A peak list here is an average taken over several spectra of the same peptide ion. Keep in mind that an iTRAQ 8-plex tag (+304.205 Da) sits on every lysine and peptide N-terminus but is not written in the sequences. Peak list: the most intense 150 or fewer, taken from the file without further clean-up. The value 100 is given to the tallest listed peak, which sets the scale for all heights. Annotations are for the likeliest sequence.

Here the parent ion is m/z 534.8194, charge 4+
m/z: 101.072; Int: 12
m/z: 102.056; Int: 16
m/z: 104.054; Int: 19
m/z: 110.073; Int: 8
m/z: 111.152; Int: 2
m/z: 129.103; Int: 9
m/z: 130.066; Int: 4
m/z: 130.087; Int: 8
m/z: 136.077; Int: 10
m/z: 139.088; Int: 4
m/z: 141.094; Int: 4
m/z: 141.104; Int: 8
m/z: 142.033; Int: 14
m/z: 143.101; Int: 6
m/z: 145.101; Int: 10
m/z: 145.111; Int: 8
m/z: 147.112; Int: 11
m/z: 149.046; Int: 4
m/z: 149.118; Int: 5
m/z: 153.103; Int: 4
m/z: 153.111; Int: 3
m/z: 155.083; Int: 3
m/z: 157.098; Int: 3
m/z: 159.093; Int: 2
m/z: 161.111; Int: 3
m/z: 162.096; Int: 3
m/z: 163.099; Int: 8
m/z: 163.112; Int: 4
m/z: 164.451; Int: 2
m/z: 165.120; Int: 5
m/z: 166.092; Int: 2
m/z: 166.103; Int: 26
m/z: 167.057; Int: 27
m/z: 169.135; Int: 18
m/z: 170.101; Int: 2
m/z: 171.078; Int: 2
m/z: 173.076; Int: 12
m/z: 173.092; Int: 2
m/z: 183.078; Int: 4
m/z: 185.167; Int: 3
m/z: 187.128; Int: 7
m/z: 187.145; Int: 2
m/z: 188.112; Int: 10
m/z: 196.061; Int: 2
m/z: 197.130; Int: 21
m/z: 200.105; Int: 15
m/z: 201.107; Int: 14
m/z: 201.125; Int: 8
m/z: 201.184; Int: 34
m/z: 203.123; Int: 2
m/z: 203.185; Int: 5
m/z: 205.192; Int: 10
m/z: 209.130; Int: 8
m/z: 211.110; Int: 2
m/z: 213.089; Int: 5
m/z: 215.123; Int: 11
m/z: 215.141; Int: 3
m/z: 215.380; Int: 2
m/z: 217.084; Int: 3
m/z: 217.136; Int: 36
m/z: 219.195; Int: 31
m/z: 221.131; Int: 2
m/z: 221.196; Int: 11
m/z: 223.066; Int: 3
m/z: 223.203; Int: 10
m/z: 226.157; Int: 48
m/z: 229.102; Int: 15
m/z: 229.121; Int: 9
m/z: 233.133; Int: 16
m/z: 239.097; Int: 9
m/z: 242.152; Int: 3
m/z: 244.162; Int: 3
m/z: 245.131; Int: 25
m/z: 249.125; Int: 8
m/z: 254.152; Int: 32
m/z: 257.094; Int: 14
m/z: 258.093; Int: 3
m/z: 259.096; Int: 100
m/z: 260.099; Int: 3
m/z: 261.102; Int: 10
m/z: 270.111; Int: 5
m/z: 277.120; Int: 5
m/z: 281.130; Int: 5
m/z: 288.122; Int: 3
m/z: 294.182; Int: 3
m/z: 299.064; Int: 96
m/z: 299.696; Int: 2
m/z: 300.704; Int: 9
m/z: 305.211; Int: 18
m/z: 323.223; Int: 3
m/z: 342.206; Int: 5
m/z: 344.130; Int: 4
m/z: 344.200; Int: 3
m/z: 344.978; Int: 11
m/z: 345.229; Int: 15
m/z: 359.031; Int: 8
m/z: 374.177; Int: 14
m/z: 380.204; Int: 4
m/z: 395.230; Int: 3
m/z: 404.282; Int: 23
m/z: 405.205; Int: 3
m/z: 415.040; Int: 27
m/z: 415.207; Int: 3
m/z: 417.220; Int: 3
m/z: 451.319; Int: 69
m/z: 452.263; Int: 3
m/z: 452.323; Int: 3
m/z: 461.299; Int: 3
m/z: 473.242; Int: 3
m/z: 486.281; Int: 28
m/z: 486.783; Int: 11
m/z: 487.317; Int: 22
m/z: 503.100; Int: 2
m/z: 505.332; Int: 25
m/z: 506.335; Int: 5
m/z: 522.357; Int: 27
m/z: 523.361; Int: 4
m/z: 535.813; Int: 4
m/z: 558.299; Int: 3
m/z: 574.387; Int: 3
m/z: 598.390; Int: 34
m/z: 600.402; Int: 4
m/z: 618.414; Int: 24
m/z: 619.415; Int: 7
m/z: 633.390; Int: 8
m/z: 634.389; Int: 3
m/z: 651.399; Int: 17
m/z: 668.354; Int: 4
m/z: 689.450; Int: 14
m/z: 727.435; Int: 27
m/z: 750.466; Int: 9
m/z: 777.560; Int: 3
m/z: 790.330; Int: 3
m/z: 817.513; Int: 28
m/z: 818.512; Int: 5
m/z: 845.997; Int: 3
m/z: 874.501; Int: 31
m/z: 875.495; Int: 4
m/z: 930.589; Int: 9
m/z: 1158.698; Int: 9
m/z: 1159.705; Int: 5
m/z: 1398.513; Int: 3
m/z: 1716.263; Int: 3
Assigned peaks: [(101.072, "immonium Q"), (102.056, "immonium E"), (104.054, "immonium M"), (305.211, "tag ion"), (342.206, "int(LLD)"), (344.130, "int(DPM)"), (404.282, "b1"), (451.319, "y1"), (452.323, "y1 isotope"), (487.317, "b2-H2O"), (505.332, "b2"), (506.335, "b2 isotope"), (522.357, "y2"), (523.361, "y2 isotope"), (600.402, "b3-H2O"), (618.414, "b3"), (619.415, "b3 isotope"), (633.390, "y3-H2O"), (634.389, "y3-H2O isotope"), (651.399, "y3"), (689.450, "b4"), (750.466, "y4"), (817.513, "b5"), (818.512, "b5 isotope"), (930.589, "b6"), (1158.698, "b8"), (1159.705, "b8 isotope")]
Plausible peptides:
#1 VTLAQLLDPMVEAK [0.99]
Theoretical neutral mass: 2135.2485 Da
Share of listed intensity explained: 25%
Cleavages seen: 11 of 13
From protein: DNA-cytosine methyltransferase (dcm, P0AED9)
Position in protein: 308-321
Organism: Escherichia coli

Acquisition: The biological source of the sample is Escherichia coli. Frag. method: HCD.